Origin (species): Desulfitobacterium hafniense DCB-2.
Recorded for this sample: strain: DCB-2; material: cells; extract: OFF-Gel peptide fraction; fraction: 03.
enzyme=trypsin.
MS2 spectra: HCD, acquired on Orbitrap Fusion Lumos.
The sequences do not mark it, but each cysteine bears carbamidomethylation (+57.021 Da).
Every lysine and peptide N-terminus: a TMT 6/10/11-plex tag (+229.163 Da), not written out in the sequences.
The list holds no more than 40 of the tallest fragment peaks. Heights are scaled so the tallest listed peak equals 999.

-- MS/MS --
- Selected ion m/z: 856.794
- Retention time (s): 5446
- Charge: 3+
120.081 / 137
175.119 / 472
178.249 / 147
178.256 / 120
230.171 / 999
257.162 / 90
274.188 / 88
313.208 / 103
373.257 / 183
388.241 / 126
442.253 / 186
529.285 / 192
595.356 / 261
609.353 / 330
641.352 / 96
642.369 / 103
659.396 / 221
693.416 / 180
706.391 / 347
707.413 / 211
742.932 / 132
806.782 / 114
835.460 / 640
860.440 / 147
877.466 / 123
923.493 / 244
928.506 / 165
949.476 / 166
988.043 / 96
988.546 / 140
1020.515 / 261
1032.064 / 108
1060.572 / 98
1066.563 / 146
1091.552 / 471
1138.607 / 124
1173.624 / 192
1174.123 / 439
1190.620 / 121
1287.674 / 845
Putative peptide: M(ox)ESIW(diox)KPVAANEGFEVVR (confidence 85%)
Mods: oxidation on M1 and dioxidation on W5
Calculated mass: 2567.3460 Da
Share of listed intensity explained: 62%
Backbone bonds with an ion: 11 of 17
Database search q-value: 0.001
Source protein: Swt1-like HEPN domain-containing protein (Dhaf_0639, B8FV58)
Organism: Desulfitobacterium hafniense
Order not shown by the fragments: M1-E2, I4-K6, N11-E12, G13-E15
Ion assignments:
Imm-F	120.081
y1	175.119
cleaved tag	230.171
y2-17	257.162
y2	274.188
y3	373.257
b2-64	442.253
b3-64	529.285
b6(2+)	641.352
b4-64	642.369
y6	706.391
p-64(3+)	835.460
b5-64	860.440
y8	949.476
y15(2+)	988.546
y9	1020.515
y16(2+)	1032.064
y10	1091.552
y11	1190.620
y12	1287.674